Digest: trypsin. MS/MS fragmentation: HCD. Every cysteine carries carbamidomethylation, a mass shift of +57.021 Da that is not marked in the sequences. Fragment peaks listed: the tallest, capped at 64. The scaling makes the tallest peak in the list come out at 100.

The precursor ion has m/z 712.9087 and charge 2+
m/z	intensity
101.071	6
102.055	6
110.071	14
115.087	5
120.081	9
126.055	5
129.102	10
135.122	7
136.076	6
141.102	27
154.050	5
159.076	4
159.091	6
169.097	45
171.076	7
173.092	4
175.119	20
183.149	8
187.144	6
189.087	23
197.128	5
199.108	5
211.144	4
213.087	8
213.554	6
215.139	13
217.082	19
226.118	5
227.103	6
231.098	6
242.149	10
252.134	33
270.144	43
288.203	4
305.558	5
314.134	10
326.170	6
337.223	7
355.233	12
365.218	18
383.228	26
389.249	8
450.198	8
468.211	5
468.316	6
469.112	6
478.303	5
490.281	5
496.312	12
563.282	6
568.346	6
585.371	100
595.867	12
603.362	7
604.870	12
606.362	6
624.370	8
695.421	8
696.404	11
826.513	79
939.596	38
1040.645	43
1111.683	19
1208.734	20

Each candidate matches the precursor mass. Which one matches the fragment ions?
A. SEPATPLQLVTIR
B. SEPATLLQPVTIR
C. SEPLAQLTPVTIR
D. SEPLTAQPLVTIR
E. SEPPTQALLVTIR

B fits best.

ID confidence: almost certain, 99%
Ions assigned: 101.071: imm Q; 102.055: imm E; 141.102: int(PA-CO); 169.097: int(PA); 173.092: int(AT); 175.119: y1; 187.144: int(TL-CO); 189.087: a2; 197.128: int(PV); 199.108: int(EP-CO); 215.139: int(TL); 217.082: b2; 226.118: int(QP); 227.103: int(EP); 242.149: int(LQ); 252.134: int(PAT-H2O); 270.144: int(PAT); 288.203: y2; 314.134: b3; 355.233: int(LLQ); 383.228: int(PATL); 389.249: y3; 468.211: b5-H2O; 496.312: int(PATLL); 568.346: y5-NH3; 585.371: y5; 595.867: y11-H2O(2+); 604.870: y11(2+); 624.370: int(PATLLQ); 695.421: y6-H2O; 696.404: y6-NH3; 826.513: y7; 939.596: y8; 1040.645: y9; 1111.683: y10; 1208.734: y11